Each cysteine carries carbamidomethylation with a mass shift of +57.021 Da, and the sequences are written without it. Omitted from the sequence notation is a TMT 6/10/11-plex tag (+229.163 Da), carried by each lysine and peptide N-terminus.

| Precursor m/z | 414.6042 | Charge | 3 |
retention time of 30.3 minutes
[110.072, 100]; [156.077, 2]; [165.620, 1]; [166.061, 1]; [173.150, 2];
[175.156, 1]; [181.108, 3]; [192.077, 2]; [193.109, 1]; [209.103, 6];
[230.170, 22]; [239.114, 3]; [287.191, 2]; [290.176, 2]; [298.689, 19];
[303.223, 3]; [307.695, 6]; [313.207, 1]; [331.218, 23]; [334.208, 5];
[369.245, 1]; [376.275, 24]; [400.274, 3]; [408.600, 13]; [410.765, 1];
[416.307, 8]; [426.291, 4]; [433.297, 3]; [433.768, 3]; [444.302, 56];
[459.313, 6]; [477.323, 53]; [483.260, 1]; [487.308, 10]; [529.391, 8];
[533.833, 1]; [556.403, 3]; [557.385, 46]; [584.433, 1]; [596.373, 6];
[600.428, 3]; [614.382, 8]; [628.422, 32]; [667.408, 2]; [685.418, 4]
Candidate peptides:
#1 TLIAHTK: confident, 99%
Calculated mass: 1240.7909 Da; Error: -0.1 ppm; Organism: Rattus norvegicus; Observed mass: 1240.791 Da; Residues whose order the peaks leave open: none
Explained peaks:
110.072 → Imm-H
181.108 → internal AH-CO
209.103 → internal AH
230.170 → intact tag
239.114 → internal HT
298.689 → y3-H2O^2+
303.223 → a1
307.695 → y3^2+
331.218 → b1
334.208 → y4-H2O^2+
376.275 → y1
408.600 → precursor-H2O^3+
416.307 → a2
426.291 → b2-H2O
433.768 → b6^2+
444.302 → b2
459.313 → y2-H2O
477.323 → y2
529.391 → a3
557.385 → b3
596.373 → y3-H2O
600.428 → a4
614.382 → y3
628.422 → b4
667.408 → y4-H2O
685.418 → y4

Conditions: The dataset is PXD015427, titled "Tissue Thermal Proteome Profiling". The sample is from Rattus norvegicus. The enzyme used for digestion was trypsin. Which instrument and fragmentation? Q Exactive and HCD.